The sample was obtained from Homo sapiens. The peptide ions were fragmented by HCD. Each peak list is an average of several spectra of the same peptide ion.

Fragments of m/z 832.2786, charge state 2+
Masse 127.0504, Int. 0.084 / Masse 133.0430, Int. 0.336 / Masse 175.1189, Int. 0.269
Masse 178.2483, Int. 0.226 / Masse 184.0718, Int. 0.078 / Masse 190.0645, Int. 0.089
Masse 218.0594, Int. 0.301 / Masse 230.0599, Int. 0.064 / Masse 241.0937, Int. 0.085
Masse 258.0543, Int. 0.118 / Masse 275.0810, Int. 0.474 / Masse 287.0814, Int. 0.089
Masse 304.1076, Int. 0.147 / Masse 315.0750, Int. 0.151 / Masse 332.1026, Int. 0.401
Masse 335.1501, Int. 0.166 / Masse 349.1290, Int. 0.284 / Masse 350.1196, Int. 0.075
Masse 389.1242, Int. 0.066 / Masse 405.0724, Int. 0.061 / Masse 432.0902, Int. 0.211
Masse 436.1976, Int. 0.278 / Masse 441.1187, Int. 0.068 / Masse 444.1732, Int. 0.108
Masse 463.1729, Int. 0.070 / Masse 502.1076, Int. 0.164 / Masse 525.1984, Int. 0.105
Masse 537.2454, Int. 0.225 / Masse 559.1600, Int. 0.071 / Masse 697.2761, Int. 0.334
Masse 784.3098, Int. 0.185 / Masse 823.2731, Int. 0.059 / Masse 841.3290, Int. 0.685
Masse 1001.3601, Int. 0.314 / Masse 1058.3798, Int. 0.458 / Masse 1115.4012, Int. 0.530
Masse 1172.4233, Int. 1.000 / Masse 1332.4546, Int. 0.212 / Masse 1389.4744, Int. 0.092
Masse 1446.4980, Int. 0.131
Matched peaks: 175.1189 y1 +R, 335.1501 y2 +C[Carbamidomethyl], 436.1976 y3 +T, 537.2454 y4 +T, 697.2761 y5 +C[Carbamidomethyl], 784.3098 y6 +S, 841.3290 y7 +G, 1001.3601 y8 +C[Carbamidomethyl], 1058.3798 y9 +G, 1115.4012 y10 +G, 1172.4233 y11 +G, 1332.4546 y12 +C[Carbamidomethyl], 1389.4744 y13 +G, 1446.4980 y14 +G, 218.0594 b2 +C[Carbamidomethyl]G, 275.0810 b3 +G, 332.1026 b4 +G, 133.0430 a1, 190.0645 a2, 304.1076 a4, 823.2731 precursor-H2O^2
Potential peptides:
1. C[Carbamidomethyl]GGGC[Carbamidomethyl]GGGC[Carbamidomethyl]GSC[Carbamidomethyl]TTC[Carbamidomethyl]R (0.99)
Mods: carbamidomethylation on C1, carbamidomethylation on C5, carbamidomethylation on C9, carbamidomethylation on C12 and carbamidomethylation on C15
Elemental formula: C56H94N24O25S5
Share of listed intensity explained: 75%
Order not shown by the fragments: C1-G2